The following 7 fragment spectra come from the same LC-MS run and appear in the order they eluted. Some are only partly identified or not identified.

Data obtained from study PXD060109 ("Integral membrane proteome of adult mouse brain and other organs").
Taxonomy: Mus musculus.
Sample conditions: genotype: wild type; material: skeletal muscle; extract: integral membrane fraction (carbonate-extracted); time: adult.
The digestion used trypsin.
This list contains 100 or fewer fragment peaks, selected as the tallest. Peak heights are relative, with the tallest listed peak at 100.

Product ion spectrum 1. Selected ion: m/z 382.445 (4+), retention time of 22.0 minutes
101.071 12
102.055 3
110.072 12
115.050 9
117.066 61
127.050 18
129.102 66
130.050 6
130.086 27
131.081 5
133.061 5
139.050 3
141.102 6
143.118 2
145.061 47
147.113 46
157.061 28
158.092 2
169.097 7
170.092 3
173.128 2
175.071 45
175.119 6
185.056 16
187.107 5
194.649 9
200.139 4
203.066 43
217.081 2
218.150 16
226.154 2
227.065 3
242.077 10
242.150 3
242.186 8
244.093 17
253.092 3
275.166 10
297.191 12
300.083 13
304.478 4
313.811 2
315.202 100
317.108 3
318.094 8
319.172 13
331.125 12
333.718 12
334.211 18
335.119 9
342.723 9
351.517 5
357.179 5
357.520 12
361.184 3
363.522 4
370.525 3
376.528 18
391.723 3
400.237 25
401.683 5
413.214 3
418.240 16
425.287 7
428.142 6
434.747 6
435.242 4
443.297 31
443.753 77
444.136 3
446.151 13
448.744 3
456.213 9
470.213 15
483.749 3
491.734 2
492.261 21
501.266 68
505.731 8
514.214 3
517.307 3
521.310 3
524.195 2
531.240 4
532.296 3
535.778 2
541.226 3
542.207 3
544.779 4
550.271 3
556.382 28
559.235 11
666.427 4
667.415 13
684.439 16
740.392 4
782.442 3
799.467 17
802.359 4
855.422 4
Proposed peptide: not identified
Measured neutral mass: 1525.751 Da

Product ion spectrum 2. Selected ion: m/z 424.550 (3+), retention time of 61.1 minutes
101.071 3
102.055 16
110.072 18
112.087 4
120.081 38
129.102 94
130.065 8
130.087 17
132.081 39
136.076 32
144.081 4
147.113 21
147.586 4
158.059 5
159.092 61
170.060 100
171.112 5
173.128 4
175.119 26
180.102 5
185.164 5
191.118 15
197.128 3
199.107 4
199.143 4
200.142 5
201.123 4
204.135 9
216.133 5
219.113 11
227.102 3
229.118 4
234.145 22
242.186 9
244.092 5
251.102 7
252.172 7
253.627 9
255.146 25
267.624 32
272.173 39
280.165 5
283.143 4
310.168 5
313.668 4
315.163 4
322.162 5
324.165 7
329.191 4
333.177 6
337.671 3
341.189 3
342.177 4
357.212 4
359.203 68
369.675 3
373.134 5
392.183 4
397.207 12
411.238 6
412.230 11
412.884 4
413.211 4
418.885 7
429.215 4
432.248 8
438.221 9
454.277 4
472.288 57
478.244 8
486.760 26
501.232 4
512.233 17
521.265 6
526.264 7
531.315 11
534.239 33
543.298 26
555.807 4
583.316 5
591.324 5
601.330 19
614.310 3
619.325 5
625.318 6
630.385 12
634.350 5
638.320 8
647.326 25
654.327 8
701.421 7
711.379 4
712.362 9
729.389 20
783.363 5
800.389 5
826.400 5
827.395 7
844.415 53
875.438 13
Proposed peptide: [Formyl]-HRPDLIDYSK (prob. 0.30)
Measured neutral mass: 1270.628 Da
Annotation: Imm-H at 110.072, Imm-R-NH3 at 112.087, y_1-H2O at 129.102, y_1-NH3 at 130.087, Imm-Y at 136.076, y_1 at 147.113, y_3 2+ at 199.107, y_2-H2O at 216.133, y_2 at 234.145, b_4 2+ at 267.624, b_5-H2O 2+ at 315.163, b_2 at 322.162, b_5 2+ at 324.165, IDY internal at 392.183, y_3 at 397.207, b_7-H2O 2+ at 429.215, b_7 2+ at 438.221, y_4 at 512.233, b_4 at 534.239, y_5 at 625.318, b_5 at 647.326, b_7 at 875.438

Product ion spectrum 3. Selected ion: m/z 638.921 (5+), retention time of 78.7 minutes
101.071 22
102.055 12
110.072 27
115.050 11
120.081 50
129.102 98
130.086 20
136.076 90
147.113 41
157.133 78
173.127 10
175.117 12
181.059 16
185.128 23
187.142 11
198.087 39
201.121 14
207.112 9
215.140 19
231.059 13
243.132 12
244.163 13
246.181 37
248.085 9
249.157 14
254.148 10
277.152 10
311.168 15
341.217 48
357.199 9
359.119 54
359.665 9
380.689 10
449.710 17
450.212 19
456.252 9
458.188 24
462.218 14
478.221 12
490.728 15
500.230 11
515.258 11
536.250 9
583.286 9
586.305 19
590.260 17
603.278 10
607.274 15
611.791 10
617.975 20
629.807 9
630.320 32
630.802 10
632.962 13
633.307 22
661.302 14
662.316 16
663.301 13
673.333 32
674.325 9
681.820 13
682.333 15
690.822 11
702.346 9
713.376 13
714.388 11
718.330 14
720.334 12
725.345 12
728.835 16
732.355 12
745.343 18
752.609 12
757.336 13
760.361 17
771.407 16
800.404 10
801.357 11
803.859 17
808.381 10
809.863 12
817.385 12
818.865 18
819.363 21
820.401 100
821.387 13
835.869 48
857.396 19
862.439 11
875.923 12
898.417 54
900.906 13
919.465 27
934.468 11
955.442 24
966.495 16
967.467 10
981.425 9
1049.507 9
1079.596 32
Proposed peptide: ALSDHHVYLEGTLLK[Carbamidomethyl]PNM[Oxidation]VTPGHAC[Carbamidomethyl]TQK (prob. 0.65) or ALSDHHVYLEGTLLK[Carbamidomethyl]P[Oxidation]NMVTPGHAC[Carbamidomethyl]TQK (prob. 0.05)
Measured neutral mass: 3189.569 Da
Annotation (best match): Imm-Q at 101.071, Imm-E at 102.055, Imm-H at 110.072, y_1-H2O at 129.102, y_1-NH3 at 130.086, Imm-Y at 136.076, y_1 at 147.113, a_2 at 157.133, b_2 at 185.128, a_3 at 244.163, b_3-H2O at 254.148, b_7 2+ at 380.689, y_8 2+ at 449.710, y_8 2+ M+1 at 450.212, b_8 2+ at 462.218, y_9 2+ at 500.230, y_4 at 536.250, b_10 2+ at 583.286, y_5-NH3 at 590.260, y_5 at 607.274, b_11 2+ at 611.791, a_6 at 633.307, b_6 at 661.302, b_12 2+ at 662.316, y_13-NH3 2+ at 720.334, y_13 2+ at 728.835, b_7 at 760.361, y_7 at 801.357, y_14 2+ at 821.387, y_8 at 898.417, y_16 2+ at 934.468

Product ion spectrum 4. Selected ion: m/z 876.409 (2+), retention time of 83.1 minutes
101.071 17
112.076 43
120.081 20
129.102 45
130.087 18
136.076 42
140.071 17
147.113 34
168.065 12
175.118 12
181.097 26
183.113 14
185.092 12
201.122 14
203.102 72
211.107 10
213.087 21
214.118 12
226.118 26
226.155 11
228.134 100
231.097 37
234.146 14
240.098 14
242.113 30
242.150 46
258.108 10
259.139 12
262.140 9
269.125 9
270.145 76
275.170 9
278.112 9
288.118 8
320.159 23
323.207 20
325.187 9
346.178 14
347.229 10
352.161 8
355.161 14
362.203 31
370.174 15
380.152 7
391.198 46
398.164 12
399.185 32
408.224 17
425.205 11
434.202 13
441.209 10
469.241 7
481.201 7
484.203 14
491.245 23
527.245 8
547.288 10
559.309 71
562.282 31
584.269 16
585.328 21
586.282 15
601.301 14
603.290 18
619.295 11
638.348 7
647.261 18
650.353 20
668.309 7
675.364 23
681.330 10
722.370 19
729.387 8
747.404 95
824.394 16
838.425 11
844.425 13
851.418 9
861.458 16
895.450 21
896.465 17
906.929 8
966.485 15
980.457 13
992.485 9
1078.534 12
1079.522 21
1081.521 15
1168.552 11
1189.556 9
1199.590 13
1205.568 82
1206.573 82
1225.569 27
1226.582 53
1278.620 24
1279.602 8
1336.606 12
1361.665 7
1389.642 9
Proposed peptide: [Formyl]-AGLEQGSDAGYLAESQK (prob. 0.90)
Calculated mass: 1750.8010 Da | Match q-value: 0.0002 | Protein's organism: Mus musculus | Measured neutral mass: 1750.803 Da
Annotation: Imm-Q at 101.071, y_1-H2O at 129.102, y_1-NH3 at 130.087, Imm-Y at 136.076, y_1 at 147.113, a_3 at 242.150, b_3 at 270.145, y_2 at 275.170, AES internal at 288.118, y_3 at 362.203, b_4 at 399.185, y_4 at 491.245, b_5 at 527.245, y_5 at 562.282, b_6 at 584.269, y_13-H2O 2+ at 668.309, y_6 at 675.364, y_7 at 838.425, y_8 at 895.450, y_9 at 966.485, y_10 at 1081.521, y_11 at 1168.552, y_12 at 1225.569, y_13-NH3 at 1336.606

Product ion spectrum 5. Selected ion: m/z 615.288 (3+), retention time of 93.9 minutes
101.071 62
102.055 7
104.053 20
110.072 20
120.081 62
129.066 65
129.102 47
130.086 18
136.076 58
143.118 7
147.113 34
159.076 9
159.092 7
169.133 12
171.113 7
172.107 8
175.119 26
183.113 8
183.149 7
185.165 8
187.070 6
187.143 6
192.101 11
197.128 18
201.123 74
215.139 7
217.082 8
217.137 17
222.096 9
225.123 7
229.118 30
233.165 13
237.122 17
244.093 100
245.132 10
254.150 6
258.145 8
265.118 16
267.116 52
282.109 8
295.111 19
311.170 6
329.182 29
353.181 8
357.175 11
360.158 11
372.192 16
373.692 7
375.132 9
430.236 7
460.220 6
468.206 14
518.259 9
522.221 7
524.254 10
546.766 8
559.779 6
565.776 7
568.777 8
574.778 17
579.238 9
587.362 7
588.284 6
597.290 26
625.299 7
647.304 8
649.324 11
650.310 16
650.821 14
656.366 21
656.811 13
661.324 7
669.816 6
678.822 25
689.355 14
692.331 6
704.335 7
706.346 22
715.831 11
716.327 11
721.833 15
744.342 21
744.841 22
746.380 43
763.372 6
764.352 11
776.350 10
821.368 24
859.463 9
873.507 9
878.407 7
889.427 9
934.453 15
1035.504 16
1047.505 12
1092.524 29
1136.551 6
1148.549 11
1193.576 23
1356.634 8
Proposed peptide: GADIMYTGTLD[Carbamidomethyl]C[Carbamidomethyl]WRK (prob. 0.65)
Measured neutral mass: 1842.842 Da
Annotation: a_2 at 101.071, Imm-M at 104.053, b_2 at 129.066, y_1-H2O at 129.102, y_1-NH3 at 130.086, Imm-Y at 136.076, y_1 at 147.113, Imm-W at 159.092, b_3 at 244.093, a_4 at 329.182, b_4 at 357.175, DIM internal at 360.158, y_7 2+ at 518.259, y_8 2+ at 546.766, y_9-H2O 2+ at 588.284, y_9 2+ at 597.290, y_4 at 649.324, y_10-H2O 2+ at 669.816, y_10 2+ at 678.822, y_11 2+ at 744.342, y_11 2+ M+1 at 744.841, y_5 at 821.368, y_6 at 934.453, y_7 at 1035.504, y_8 at 1092.524, y_9 at 1193.576, y_10 at 1356.634

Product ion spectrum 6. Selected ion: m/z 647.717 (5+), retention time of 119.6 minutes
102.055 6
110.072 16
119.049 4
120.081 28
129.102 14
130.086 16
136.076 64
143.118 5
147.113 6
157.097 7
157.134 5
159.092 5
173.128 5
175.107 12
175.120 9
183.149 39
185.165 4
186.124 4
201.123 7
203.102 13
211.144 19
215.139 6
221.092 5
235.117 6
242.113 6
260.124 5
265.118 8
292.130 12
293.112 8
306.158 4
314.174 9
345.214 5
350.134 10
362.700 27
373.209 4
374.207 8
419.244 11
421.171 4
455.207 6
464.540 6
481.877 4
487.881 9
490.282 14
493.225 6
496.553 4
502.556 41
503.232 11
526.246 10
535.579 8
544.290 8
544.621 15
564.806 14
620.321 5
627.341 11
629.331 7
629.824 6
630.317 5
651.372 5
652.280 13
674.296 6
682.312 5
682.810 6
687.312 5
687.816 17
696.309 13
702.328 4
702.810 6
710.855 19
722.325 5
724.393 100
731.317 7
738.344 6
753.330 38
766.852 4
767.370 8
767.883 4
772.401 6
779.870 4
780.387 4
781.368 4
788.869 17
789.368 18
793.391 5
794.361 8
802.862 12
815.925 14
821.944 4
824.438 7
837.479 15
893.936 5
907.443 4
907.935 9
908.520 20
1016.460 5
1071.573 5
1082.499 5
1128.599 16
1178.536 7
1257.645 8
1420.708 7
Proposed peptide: TTGIVLDSGDGVTHNVPIYEGYALPHAIMR and a calcium ion in place of two protons (+37.947 Da), position not fixed by the fragments (prob. 0.90)
Measured neutral mass: 3233.549 Da
Annotation: Imm-E at 102.055, Imm-H at 110.072, GV-CO internal at 129.102, Imm-Y at 136.076, GV internal at 157.097, VT-CO internal at 173.128, a_2 at 175.107, y_1 at 175.120, PI-CO internal at 183.149, VT internal at 201.123, b_2 at 203.102, PI internal at 211.144, GY internal at 221.092, PH internal at 235.117, b_3-H2O at 242.113, b_3 at 260.124, YE-CO internal at 265.118, GYA internal at 292.130, YE internal at 293.112, y_2 at 306.158, y_5 2+ at 314.174, a_4 at 345.214, YEG internal at 350.134, y_6 2+ at 362.700, b_4 at 373.209, PIY internal at 374.207, y_3 at 419.244, EGYA internal at 421.171, y_4 at 490.282, y_14 3+ at 544.290, y_14 3+ M+1 at 544.621, y_10 2+ at 564.806, y_11-H2O 2+ at 620.321, y_5 at 627.341, y_11 2+ at 629.331, b_14-H2O 2+ at 687.312, b_14 2+ at 696.309, y_12 2+ at 710.855, y_6 at 724.393, b_7 at 738.344, b_15 2+ at 753.330, b_16-NH3 2+ at 794.361, b_16 2+ at 802.862, y_14 2+ at 815.925, y_7 at 837.479, b_18 2+ at 907.935, y_8 at 908.520, y_9 at 1071.573, b_21 2+ at 1082.499, y_10 at 1128.599, y_11 at 1257.645, y_12 at 1420.708

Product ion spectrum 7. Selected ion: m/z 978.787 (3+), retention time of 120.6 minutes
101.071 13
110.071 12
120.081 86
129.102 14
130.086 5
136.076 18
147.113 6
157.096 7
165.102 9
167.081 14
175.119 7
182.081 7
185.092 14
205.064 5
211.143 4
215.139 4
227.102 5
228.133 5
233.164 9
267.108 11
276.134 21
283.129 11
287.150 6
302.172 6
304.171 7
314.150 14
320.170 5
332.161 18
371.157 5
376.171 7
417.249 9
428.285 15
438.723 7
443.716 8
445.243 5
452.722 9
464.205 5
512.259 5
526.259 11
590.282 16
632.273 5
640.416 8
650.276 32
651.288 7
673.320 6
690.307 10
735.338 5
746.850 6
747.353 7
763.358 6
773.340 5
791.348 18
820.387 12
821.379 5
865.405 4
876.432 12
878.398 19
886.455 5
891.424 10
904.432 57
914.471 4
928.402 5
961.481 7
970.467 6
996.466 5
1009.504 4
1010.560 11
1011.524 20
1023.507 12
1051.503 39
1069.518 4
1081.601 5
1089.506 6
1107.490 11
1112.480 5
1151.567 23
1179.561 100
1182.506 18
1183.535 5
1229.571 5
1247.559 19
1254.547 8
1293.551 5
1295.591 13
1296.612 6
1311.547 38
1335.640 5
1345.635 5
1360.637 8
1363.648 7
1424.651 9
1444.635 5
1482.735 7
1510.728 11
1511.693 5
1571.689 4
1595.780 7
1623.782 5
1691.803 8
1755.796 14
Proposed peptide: FRC[Carbamidomethyl]PETLFQPSFIGM[Oxidation]ESAGIHETTY (prob. 0.99)
Calculated mass: 2933.3364 Da | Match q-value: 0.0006 | Measured neutral mass: 2933.339 Da | Peptide ends: one end was not made by the enzyme
Annotation: Imm-Q at 101.071, Imm-H at 110.071, Imm-F at 120.081, Imm-Y at 136.076, PS-CO internal at 157.096, PS-H2O internal at 167.081, y_1 at 182.081, PS internal at 185.092, GM[Oxidation] internal at 205.064, TL internal at 215.139, PE internal at 227.102, HE internal at 267.108, FQ internal at 276.134, y_2 at 283.129, b_2-NH3 at 287.150, b_2 at 304.171, PSF-H2O internal at 314.150, PSF internal at 332.161, b_7-H2O 2+ at 443.716, PSFI internal at 445.243, b_7 2+ at 452.722, b_3 at 464.205, b_8 2+ at 526.259, b_9 2+ at 590.282, y_5-H2O at 632.273, y_5 at 650.276, b_11-H2O 2+ at 673.320, b_5 at 690.307, b_12-H2O 2+ at 746.850, b_12-NH3 2+ at 747.353, y_6 at 763.358, b_6-H2O at 773.340, b_6 at 791.348, y_7 at 820.387, y_16 2+ at 878.398, y_8 at 891.424, b_7 at 904.432, a_8 at 1023.507, b_8 at 1051.503, y_10-H2O at 1089.506, y_10 at 1107.490, a_9 at 1151.567, b_9 at 1179.561, y_12-CH4SO at 1247.559, y_11 at 1254.547, y_12-H2O at 1293.551, y_12 at 1311.547, b_11-H2O at 1345.635, y_13-CH4SO at 1360.637, b_11 at 1363.648, y_13 at 1424.651, b_12 at 1510.728, y_14 at 1571.689, b_13 at 1623.782, y_16 at 1755.796